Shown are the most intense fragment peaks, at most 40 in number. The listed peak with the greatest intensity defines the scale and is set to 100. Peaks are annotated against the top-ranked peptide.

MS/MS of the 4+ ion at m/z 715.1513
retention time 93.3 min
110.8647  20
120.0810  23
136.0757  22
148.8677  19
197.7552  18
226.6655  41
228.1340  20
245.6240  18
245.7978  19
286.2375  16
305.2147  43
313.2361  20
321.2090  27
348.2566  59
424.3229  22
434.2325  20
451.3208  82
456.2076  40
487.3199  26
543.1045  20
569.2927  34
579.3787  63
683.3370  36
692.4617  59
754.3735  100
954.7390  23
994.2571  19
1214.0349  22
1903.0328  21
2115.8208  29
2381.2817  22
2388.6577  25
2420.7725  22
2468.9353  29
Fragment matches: 451.3208 [y1], 579.3787 [y2], 692.4617 [y3], 456.2076 [b1], 569.2927 [b2], 683.3370 [b3], 754.3735 [b4], 305.2147 [whole tag]
Putative IDs:
1. (+304.21)-C(+47.98)LNALEELGTLQVTSQILQK(+304.21) (40%)
Observed mass: 2856.576 Da

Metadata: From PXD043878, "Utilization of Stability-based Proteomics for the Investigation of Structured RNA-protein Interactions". The sample analysed here came from Homo sapiens. Sample conditions: strain: LNCaP; material: nuclear lysate. Digestion was done with trypsin. Instrument: Orbitrap Exploris 480, HCD.